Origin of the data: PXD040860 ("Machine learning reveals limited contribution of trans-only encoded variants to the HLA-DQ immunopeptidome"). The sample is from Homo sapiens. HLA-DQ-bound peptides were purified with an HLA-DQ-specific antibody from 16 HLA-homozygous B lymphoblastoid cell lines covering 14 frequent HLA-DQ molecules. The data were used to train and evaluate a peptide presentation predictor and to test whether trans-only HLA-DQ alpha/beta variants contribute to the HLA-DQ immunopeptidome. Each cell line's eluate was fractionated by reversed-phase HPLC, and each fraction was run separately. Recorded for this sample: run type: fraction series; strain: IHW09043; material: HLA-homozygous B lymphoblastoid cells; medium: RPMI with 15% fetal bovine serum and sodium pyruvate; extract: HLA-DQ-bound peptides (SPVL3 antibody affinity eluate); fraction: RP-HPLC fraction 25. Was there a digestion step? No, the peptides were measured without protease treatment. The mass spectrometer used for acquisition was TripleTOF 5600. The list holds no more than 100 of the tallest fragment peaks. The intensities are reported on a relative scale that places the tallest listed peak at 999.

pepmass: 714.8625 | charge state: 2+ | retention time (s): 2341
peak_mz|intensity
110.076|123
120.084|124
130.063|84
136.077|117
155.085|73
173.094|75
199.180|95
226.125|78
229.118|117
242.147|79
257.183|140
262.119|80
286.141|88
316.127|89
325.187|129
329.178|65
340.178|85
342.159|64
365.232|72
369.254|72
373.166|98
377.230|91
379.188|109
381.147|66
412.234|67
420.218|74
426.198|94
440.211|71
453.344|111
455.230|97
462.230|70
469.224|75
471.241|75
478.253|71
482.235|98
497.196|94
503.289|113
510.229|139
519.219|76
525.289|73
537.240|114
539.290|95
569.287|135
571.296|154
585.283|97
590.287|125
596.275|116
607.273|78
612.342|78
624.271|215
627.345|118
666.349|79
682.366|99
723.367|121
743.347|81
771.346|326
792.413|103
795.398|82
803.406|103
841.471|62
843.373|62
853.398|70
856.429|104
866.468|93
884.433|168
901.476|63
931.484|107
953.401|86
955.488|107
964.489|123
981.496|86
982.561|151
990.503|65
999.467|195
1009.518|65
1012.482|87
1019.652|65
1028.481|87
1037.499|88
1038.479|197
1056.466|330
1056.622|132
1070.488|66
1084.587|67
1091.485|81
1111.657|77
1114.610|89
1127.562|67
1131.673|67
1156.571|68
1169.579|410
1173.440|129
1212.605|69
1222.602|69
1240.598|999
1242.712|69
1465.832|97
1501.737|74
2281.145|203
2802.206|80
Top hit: SDGLHNFIDGLAIG
Probability: 0.99
Other contenders: -
Mods: none
Molecular formula: C63H97N17O21
Monoisotopic mass: 1427.7045 Da
Precursor error: +4.2 ppm
Organism: Homo sapiens
Precursor neutral mass: 1427.710 Da
Ions assigned:
mz,ion
373.166,b4
510.229,b5
624.271,b6
771.346,b7
884.433,b8
999.467,b9
1056.466,b10
1169.579,b11
585.283,b11 2+
1240.598,b12
242.147,y3-H2O
901.476,y9-H2O
1038.479,b10-H2O
1222.602,b12-H2O
482.235,a5
596.275,a6
743.347,a7
856.429,a8
1028.481,a10
1212.605,a12
286.141,int DGL